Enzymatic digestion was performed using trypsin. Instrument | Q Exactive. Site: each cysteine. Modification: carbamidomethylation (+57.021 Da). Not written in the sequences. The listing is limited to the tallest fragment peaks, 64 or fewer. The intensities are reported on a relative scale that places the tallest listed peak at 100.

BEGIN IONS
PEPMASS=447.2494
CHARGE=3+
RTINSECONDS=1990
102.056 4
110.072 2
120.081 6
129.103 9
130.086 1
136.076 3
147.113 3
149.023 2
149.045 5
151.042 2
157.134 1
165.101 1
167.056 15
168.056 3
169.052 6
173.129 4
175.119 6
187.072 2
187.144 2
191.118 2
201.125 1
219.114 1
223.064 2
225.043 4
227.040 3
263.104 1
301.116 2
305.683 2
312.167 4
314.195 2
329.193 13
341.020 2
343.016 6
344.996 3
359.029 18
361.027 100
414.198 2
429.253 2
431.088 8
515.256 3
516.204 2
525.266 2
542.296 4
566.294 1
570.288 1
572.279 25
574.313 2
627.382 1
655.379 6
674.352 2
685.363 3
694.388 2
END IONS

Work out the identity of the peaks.
102.06 imm E, 165.10 y_3++, 175.12 y_1, 301.12 int. GEN, 312.17 y_3-NH3, 329.19 y_3, 414.20 int. GENL, 515.26 y_5, 525.27 b_5-NH3, 542.30 b_5, 572.28 y_6, 574.31 b_12-H2O++, 627.38 a_6, 655.38 b_6, 685.36 y_7

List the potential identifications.
1) IKGENLLGGEPGR (prob. 99%)

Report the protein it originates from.
Acyl-CoA dehydrogenase (Pden_2840, A1B5Y0), residues 390 to 402.